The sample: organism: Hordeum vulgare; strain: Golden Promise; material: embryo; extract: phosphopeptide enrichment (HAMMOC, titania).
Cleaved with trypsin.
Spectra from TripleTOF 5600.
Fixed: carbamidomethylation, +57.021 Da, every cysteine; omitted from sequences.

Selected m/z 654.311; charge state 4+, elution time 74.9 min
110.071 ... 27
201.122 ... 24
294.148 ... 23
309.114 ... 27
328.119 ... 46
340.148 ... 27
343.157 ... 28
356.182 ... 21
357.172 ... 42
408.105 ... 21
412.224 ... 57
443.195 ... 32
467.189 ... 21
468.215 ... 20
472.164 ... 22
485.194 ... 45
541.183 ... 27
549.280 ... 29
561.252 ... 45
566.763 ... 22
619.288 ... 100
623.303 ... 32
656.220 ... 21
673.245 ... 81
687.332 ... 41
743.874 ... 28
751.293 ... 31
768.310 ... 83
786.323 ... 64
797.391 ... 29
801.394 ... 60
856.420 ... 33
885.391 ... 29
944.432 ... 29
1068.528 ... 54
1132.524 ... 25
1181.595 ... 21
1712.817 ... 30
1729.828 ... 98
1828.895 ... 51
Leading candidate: NPDDSGSIVQDLQISTM(+15.99)FTHHQK (prob. 98%)
Modified residues: oxidation on M17; Molecular formula: C110H172N32O40S; Calculated mass: 2613.2129 Da; Cleavages seen: 12 of 22; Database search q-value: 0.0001; Measured neutral mass: 2613.215 Da
Fragment annotation: imm H at 110.071, internal SI at 201.122, b3-18 at 309.114, internal VQD at 343.157, y3 at 412.224, internal PDDSG at 472.164, y4 at 549.280, y9(2+) at 566.763, y10(2+) at 623.303, b7-17 at 656.220, b7 at 673.245, y11(2+) at 687.332, y12(2+) at 743.874, b8-18 at 768.310, b8 at 786.323, y6 at 797.391, y13(2+) at 801.394, y14-18(2+) at 856.420, b9 at 885.391, y7 at 944.432, y9 at 1132.524, y10-64 at 1181.595, y14-17 at 1712.817, y14 at 1729.828, y15 at 1828.895